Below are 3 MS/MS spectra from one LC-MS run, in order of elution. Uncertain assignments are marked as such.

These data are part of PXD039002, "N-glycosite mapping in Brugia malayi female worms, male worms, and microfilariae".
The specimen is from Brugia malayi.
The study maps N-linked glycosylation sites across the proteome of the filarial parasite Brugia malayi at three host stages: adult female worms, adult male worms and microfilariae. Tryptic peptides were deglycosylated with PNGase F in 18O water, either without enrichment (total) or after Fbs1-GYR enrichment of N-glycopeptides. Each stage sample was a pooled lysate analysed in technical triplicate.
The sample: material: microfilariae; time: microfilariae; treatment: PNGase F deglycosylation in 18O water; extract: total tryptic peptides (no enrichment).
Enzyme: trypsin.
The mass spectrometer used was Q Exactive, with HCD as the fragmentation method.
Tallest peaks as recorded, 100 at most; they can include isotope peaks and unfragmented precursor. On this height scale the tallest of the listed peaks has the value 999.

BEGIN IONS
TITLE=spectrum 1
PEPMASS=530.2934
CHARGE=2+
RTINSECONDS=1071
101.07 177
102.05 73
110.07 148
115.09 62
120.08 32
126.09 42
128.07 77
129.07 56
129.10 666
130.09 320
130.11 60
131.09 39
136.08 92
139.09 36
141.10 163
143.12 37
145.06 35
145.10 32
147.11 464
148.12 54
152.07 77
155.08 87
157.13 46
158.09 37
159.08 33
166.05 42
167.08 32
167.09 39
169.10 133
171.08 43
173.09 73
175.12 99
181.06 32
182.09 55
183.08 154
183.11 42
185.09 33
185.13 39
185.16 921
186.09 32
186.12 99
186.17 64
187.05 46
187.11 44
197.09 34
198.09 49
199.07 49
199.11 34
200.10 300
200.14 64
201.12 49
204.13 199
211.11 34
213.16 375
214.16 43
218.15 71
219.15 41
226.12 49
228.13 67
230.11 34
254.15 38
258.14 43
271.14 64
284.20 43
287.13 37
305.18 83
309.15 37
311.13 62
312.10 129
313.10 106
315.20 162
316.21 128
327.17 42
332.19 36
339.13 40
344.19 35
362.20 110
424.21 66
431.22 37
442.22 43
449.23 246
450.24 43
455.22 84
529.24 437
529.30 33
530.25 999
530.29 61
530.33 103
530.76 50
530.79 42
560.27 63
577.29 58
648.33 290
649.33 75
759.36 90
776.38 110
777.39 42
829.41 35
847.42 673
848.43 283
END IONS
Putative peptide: no peptide assigned

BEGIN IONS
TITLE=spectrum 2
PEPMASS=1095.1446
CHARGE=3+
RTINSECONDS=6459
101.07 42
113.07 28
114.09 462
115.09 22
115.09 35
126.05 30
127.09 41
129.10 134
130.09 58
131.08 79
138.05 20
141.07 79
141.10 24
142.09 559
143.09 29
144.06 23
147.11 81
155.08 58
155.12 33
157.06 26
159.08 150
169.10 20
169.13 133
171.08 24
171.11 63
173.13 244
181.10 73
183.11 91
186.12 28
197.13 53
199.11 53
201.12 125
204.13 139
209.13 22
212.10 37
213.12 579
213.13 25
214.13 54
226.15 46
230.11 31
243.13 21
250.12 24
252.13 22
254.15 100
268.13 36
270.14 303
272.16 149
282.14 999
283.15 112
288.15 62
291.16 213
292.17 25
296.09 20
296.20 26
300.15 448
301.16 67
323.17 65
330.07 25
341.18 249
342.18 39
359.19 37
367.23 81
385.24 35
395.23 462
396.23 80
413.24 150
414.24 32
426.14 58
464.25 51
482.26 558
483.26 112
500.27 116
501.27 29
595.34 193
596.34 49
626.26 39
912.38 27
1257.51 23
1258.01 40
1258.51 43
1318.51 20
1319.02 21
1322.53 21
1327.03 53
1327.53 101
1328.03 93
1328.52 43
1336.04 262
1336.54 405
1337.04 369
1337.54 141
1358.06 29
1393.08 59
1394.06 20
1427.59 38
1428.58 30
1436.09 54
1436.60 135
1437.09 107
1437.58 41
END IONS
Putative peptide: none found

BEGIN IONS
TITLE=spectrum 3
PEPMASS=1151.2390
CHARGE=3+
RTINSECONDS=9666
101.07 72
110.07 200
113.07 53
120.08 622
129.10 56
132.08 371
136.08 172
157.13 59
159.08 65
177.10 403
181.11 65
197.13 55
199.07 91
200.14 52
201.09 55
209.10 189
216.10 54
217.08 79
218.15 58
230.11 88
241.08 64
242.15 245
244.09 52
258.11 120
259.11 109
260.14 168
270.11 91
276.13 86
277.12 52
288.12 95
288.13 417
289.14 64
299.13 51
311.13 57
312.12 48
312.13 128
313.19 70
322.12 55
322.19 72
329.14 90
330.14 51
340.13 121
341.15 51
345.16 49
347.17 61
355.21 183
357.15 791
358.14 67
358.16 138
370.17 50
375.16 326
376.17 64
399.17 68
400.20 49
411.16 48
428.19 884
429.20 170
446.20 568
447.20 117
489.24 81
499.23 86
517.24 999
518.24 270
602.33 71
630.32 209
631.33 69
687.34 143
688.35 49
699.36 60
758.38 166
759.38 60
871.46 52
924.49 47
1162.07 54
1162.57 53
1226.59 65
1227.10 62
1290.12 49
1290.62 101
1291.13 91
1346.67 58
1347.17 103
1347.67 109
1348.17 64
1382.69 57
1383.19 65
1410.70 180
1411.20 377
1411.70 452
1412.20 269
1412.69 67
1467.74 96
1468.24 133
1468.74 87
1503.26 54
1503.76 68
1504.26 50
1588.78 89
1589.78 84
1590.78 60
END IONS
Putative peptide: no peptide assigned